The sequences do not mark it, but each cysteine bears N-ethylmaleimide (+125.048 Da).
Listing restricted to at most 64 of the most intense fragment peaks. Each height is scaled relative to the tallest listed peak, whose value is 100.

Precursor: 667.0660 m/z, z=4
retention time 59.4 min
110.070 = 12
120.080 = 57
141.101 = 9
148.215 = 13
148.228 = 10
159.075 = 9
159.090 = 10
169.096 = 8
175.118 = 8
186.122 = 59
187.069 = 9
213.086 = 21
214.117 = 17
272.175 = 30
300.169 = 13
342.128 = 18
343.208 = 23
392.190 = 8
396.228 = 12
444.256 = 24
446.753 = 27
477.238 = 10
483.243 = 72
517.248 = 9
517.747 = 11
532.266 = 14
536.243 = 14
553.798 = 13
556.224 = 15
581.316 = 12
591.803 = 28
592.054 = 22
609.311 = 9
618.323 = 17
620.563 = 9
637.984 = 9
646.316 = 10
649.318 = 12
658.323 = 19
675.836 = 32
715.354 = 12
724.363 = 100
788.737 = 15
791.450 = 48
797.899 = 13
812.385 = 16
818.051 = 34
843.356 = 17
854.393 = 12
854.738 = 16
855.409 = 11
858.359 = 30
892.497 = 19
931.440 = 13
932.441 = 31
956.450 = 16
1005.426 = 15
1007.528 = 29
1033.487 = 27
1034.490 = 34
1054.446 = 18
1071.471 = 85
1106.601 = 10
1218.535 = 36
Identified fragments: 110.070 (immonium H); 120.080 (immonium F); 141.101 (internal-PA-CO); 169.096 (internal-PA); 175.118 (y1); 186.122 (a2); 213.086 (internal-PD); 214.117 (b2); 342.128 (internal-PDE); 343.208 (y3); 396.228 (y7²⁺); 444.256 (y4); 446.753 (y8²⁺); 483.243 (y13³⁺); 532.266 (y14³⁺); 536.243 (b9²⁺); 553.798 (y10²⁺); 556.224 (internal-PDEVD); 581.316 (y5); 609.311 (y11-H2O²⁺); 618.323 (y11²⁺); 675.836 (y12²⁺); 715.354 (y13-H2O²⁺); 724.363 (y13²⁺); 791.450 (y7); 797.899 (y14²⁺); 818.051 (y21³⁺); 843.356 (b7); 855.409 (y15²⁺); 892.497 (y8); 956.450 (b8); 1007.528 (y9); 1054.446 (b9-NH3); 1071.471 (b9); 1106.601 (y10); 1218.535 (b10)
Suggested sequence: NVENRDDLDFPDEVDTPLHTPAR
Probability correct: 0.99
Not ruled out: none in contention
PTMs: none
Theoretical neutral mass: 2664.2416 Da
Error: -2.5 ppm
Explained intensity: 68%
Bonds covered: 15 of 22
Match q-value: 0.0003
Precursor neutral mass: 2664.235 Da
Order not shown by the fragments: N1-V2, E3-D7, P17-L18, P21-A22

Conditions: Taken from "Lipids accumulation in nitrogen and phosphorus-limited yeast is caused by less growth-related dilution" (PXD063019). Species in the dataset: Yarrowia lipolytica and Rhodotorula toruloides. Conditions of this sample: strain: IFO0880; material: cells; method: label-free data-dependent acquisition, Orbitrap Fusion Lumos. Peptides were generated by digestion with trypsin. The fragments were produced by HCD.